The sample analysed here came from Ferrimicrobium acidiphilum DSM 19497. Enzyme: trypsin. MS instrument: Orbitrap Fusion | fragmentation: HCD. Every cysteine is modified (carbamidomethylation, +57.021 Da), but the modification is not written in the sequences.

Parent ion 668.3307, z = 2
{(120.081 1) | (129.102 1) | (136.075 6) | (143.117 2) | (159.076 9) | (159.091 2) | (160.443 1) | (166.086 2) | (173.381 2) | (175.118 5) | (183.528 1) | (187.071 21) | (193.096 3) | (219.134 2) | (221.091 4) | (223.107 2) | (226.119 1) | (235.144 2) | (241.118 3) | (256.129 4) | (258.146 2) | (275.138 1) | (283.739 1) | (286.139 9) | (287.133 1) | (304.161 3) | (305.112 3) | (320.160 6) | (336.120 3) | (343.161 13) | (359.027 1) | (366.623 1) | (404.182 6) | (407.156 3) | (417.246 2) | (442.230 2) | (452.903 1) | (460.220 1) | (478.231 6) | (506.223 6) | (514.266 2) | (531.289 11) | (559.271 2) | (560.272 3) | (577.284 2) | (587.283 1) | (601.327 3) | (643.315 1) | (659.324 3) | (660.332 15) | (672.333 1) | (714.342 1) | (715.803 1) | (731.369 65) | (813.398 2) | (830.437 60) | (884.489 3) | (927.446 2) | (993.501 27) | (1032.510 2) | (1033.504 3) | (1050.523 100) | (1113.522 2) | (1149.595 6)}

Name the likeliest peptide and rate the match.
N[Deamidated]AVGYVAENLER
Est. probability: 0.99

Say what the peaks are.
y9 = 1050.523 | y6 = 731.369 | y7 = 830.437 | y8 = 993.501 | b2 = 187.071 | y5 = 660.332 | b4 = 343.161 | y4 = 531.289 | a2 = 159.076 | b3 = 286.139 | y10 = 1149.595 | immonium Y = 136.075 | internal VGY = 320.160 | b5 = 506.223 | a5 = 478.231 | y1 = 175.118 | internal GY = 221.091 | y9-NH3 = 1033.504 | internal GY-CO = 193.096 | y2 = 304.161 | parent-H2O²⁺ = 659.324 | a3 = 258.146 | y3 = 417.246 | y4-NH3 = 514.266 | y6-NH3 = 714.342 | b6-H2O = 587.283 | y2-NH3 = 287.133